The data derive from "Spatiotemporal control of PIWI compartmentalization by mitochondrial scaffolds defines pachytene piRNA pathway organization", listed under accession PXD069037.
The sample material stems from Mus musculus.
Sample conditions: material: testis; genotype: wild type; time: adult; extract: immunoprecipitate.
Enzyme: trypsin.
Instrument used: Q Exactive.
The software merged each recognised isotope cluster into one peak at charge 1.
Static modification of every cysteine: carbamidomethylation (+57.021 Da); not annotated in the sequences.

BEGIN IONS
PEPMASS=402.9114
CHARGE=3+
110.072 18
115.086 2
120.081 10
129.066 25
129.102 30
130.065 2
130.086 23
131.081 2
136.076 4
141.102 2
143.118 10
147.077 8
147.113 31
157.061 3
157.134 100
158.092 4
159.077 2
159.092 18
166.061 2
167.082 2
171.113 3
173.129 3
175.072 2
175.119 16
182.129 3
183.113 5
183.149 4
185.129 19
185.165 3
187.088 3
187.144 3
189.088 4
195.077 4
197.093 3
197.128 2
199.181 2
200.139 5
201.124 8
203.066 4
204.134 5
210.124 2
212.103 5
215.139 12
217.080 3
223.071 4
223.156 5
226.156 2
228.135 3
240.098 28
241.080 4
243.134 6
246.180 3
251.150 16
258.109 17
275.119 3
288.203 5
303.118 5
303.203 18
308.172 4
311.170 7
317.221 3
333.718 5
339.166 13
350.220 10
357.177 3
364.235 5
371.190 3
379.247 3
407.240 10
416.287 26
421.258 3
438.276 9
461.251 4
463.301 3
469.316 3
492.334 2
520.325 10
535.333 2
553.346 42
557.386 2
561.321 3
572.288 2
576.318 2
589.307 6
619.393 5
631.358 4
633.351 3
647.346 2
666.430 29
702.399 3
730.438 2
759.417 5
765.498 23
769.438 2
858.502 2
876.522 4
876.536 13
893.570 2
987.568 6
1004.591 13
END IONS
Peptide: ALEQVIHLGVK (99%)
Modified residues: none
Matched intensity: 66%
Bonds covered: 8 of 10
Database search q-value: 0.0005
Protein: RNA helicase Mov10l1 (Mov10l1, Q99MV5)
Location: 586-596
Species: Mus musculus
Neutral mass: 1205.712 Da
Specificity: one end was not made by the enzyme
Order not shown by the fragments: A1-L2, E3-Q4
Peak identities: 110.072 = Imm-H; 129.102 = y1-H2O; 130.086 = y1-NH3; 143.118 = internal LG-CO; 147.113 = y1; 157.134 = a2; 171.113 = internal LG; 185.129 = b2; 200.139 = internal QV-CO; 215.139 = internal LE-CO; 223.156 = internal IH-CO; 228.135 = internal QV; 240.098 = internal EQ-H2O; 243.134 = internal LE; 246.180 = y2; 251.150 = internal IH; 258.109 = internal EQ; 303.203 = y3; 308.172 = internal HLG; 333.718 = y6 2+; 339.166 = internal EQV-H2O; 350.220 = internal VIH; 357.177 = internal EQV; 364.235 = internal IHL; 371.190 = internal LEQ; 407.240 = internal HLGV; 416.287 = y4; 421.258 = internal IHLG; 463.301 = internal VIHL; 553.346 = y5; 666.430 = y6; 765.498 = y7; 876.536 = y8-NH3; 1004.591 = y9-H2O